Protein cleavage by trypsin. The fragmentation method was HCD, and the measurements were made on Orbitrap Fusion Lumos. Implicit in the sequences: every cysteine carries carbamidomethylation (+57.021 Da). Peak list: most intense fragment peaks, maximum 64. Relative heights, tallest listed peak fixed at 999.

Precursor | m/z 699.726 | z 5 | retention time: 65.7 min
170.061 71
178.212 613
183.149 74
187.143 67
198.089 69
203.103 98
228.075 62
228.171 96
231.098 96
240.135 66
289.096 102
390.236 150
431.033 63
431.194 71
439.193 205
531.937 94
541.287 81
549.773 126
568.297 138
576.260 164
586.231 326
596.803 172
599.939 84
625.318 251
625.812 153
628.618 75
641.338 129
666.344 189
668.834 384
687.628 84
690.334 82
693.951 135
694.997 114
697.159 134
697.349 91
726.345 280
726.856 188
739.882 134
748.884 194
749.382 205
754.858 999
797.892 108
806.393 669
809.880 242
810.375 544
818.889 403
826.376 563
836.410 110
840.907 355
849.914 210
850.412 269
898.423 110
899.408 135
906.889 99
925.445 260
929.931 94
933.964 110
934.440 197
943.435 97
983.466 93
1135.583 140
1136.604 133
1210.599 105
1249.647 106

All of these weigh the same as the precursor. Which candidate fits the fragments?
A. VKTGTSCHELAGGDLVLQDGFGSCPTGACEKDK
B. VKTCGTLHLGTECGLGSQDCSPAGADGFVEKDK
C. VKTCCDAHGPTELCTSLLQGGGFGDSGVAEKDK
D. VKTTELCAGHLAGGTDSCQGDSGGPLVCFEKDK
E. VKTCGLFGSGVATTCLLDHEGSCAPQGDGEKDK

Final answer: D, VKTTELCAGHLAGGTDSCQGDSGGPLVCFEKDK.

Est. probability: 99%
Fragment matches:
mz,ion
390.236,y3
666.344,y5
826.376,y6
925.445,y7
1135.583,y9
568.297,y9 2+
596.803,y10 2+
1249.647,y11
625.318,y11 2+
668.834,y12 2+
726.345,y13 2+
754.858,y14 2+
818.889,y15 2+
628.618,y17 3+
228.171,b2
641.338,b12 2+
748.884,b15 2+
806.393,b16 2+
849.914,b17 2+
929.931,b18 2+
809.880,y15-H2O 2+
810.375,y15-NH3 2+
739.882,b15-H2O 2+
797.892,b16-NH3 2+
840.907,b17-H2O 2+
203.103,int TT
231.098,int TE
289.096,int CQ
749.382,b15 2+ iso1
850.412,b17 2+ iso1